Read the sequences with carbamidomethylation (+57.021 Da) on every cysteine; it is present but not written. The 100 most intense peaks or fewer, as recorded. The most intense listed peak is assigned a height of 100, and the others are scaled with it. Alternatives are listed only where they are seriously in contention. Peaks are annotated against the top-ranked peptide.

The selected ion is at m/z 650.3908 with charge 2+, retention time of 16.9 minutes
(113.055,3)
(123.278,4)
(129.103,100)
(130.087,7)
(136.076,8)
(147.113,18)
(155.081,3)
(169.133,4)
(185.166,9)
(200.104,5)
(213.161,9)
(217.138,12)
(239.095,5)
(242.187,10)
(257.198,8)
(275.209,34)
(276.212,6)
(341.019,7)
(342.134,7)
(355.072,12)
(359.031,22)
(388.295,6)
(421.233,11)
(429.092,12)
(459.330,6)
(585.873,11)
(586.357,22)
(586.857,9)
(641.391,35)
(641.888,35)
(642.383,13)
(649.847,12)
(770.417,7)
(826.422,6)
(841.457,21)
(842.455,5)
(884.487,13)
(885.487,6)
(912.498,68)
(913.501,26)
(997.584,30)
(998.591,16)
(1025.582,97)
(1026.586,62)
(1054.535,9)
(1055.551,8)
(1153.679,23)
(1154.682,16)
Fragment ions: y1-H2O 129.103, b10 1025.582, b9 912.498, b10 iso1 1026.586, precursor-H2O^2 641.391, precursor-H2O^2 iso1 641.888, y2 275.209, a10 997.584, b9 iso1 913.501, b11 1153.679, b8 841.457, y1 147.113, b11 iso1 1154.682, a10 iso1 998.591, b8^2 421.233, y11^2 585.873, int(LK) 242.187, y2-H2O 257.198, b7 770.417, y1-NH3 130.087, y2 iso1 276.212, y4 459.330, y3 388.295, b8 iso1 842.455
Candidate: ERNGLSLAALKK - confident, 99%
Mods: none | Error: +0.0 ppm | Share of listed intensity explained: 75% | Bonds covered: 6 of 11 | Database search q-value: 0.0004 | Protein match: Histone H1.5 (H1-5, P16401) | Protein positions: 56-67 | Measured neutral mass: 1298.767 Da | Stretches of unproven order: R2-L7

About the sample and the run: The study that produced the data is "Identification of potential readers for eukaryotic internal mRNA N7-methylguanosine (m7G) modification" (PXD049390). Material from Homo sapiens was analysed. Experimental condition: strain: HepG2; material: cell lysate; extract: biotinylated RNA probe streptavidin pull-down; fraction: gel band 05. The protease used was trypsin. Instrument | Orbitrap Fusion Lumos.